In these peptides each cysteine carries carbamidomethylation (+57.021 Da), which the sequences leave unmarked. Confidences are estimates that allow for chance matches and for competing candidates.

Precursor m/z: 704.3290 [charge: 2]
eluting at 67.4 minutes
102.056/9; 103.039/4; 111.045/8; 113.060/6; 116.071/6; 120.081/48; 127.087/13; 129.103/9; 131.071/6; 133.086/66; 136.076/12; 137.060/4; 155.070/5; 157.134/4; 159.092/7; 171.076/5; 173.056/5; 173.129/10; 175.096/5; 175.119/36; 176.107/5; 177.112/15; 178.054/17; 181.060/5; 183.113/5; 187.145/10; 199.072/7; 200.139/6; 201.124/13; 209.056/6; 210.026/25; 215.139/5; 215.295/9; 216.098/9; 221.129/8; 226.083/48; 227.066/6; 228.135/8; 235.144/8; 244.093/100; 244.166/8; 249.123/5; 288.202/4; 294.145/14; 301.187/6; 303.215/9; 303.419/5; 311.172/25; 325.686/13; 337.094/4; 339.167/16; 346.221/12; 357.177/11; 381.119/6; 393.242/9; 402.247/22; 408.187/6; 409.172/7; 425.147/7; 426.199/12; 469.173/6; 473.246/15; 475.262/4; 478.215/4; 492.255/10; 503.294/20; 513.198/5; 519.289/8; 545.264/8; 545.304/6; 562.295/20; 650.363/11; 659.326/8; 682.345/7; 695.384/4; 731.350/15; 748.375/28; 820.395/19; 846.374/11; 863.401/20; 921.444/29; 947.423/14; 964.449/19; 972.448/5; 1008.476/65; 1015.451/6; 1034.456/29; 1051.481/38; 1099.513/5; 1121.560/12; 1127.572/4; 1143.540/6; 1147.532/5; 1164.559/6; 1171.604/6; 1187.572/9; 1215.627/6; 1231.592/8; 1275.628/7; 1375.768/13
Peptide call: ENISTDWSEK[Carbamyl]R
Match probability: 0.90
Formula: C58H90N18O23
Theoretical neutral mass: 1406.6426 Da
Precursor mass error: +0.6 ppm
Cleavages seen: 9 of 10
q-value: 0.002
Protein: Hydroxylamine dehydrogenase (hao, A0A0S4KTM8)
Position in protein: 365-375
Observed mass: 1406.643 Da
Stretches of unproven order: E1-N2
Identified fragments:
| m/z | ion |
|---|---|
| 102.056 | a1 |
| 159.092 | Imm-W |
| 175.119 | y1 |
| 216.098 | a2 |
| 226.083 | b2-H2O |
| 227.066 | b2-NH3 |
| 244.093 | b2 |
| 339.167 | b3-H2O |
| 346.221 | y2 |
| 357.177 | b3 |
| 426.199 | b4-H2O |
| 475.262 | y3 |
| 562.295 | y4 |
| 731.350 | y5-NH3 |
| 748.375 | y5 |
| 863.401 | y6 |
| 947.423 | y7-NH3 |
| 964.449 | y7 |
| 1034.456 | y8-NH3 |
| 1051.481 | y8 |
| 1147.532 | y9-NH3 |
| 1164.559 | y9 |

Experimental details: In terms of species, the sample is from Candidatus Nitrospira inopinata. The proteins had been digested by trypsin. Instrument: Q Exactive HF, HCD.